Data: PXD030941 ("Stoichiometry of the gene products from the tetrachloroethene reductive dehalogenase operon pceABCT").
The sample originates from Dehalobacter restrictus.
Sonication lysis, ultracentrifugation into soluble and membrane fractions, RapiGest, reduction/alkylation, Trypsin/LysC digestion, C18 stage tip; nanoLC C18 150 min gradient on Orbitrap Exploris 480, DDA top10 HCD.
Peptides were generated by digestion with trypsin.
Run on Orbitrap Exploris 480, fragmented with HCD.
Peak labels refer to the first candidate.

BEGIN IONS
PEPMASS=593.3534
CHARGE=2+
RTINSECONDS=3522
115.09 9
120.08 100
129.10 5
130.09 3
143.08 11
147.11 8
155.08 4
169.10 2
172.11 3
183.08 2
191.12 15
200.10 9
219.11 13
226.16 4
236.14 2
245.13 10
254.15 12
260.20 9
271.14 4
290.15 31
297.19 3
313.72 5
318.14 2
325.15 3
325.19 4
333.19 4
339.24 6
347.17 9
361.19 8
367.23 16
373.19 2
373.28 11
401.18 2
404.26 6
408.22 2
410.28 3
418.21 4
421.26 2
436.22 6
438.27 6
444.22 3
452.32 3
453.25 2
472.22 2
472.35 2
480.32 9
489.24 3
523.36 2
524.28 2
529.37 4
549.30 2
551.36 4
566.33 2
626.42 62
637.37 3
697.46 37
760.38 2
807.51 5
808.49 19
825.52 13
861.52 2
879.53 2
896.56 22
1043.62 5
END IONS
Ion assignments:
m/z 147.11: y1 +K
m/z 260.20: y2 +L
m/z 373.28: y3 +I
m/z 472.35: y4 +V
m/z 529.37: y5 +G
m/z 626.42: y6 +P
m/z 313.72: y6²⁺
m/z 697.46: y7 +A
m/z 825.52: y8 +Q
m/z 896.56: y9 +A
m/z 1043.62: y10 +F
m/z 143.08: b2 +AA
m/z 290.15: b3 +F
m/z 361.19: b4 +A
m/z 489.24: b5 +Q
m/z 129.10: y1-H2O
m/z 130.09: y1-NH3
m/z 808.49: y8-NH3
m/z 879.53: y9-NH3
m/z 472.22: b5-NH3
m/z 115.09: a2
m/z 333.19: a4
m/z 155.08: internal PG
m/z 169.10: internal AP
m/z 172.11: internal AQ-CO
m/z 191.12: internal AF-CO
m/z 200.10: internal AQ
m/z 219.11: internal AF
m/z 254.15: internal PGV
m/z 271.14: internal AQA
m/z 325.19: internal APGV
m/z 347.17: internal FAQ
m/z 367.23: internal PGVI
m/z 418.21: internal AFAQ
m/z 480.32: internal PGVIL
m/z 120.08: F immonium
Putative peptide: AAFAQAPGVILK 0.99
Monoisotopic mass: 1184.6917 Da
Intensity explained: 84%
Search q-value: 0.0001